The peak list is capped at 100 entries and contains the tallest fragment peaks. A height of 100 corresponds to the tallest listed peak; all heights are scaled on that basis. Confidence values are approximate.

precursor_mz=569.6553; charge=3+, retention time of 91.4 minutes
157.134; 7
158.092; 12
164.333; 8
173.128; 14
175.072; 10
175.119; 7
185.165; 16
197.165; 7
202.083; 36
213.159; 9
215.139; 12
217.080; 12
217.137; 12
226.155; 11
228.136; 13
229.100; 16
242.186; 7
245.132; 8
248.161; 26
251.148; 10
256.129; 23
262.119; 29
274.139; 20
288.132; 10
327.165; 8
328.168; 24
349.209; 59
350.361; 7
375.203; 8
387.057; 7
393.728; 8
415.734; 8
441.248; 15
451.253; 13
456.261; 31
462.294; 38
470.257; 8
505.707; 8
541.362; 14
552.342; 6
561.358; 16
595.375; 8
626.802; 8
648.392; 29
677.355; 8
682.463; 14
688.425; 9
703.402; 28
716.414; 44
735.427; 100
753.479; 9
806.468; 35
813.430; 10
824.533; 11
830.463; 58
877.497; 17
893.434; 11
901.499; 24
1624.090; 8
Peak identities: 248.16: y2 +TK | 349.21: y3 +T | 462.29: y4 +I | 561.36: y5 +V | 648.39: y6 +S | 735.43: y7 +S | 806.47: y8 +A | 877.50: y9 +A | 226.16: b2 +KP | 456.26: b4 +MV | 716.41: b6 +IF | 830.46: b7 +N | 415.73: b7^2 | 901.50: b8 +A | 451.25: b8^2 | 813.43: b7-NH3 | 688.43: a6 | 175.07: int(SS) | 185.17: int(VI-CO) | 213.16: int(VI) | 215.14: int(IT) | 229.10: int(PM) | 256.13: int(SSV-H2O) | 262.12: int(FN) | 274.14: int(SSV) | 328.17: int(PMV) | 375.20: int(IFN)
Candidate peptides:
#1 KPMVIFNAASSVITTK (0.99)
Mods: none; Chemical formula: C77H131N19O22S; Mass error: +0.2 ppm; Explained intensity: 67%; Source protein: ABC transporter substrate binding protein (Rmet_4775, Q1LDY9); Protein positions: 122-137; Species: Cupriavidus metallidurans

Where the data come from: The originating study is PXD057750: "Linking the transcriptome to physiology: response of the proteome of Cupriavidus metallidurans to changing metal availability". Sample source (organism): Cupriavidus metallidurans CH34. Sample conditions: medium: Tris-buffered mineral salt medium with sodium gluconate. Cleavage enzyme: trypsin. Fragmentation was carried out by HCD, with Orbitrap Exploris 480 as the instrument.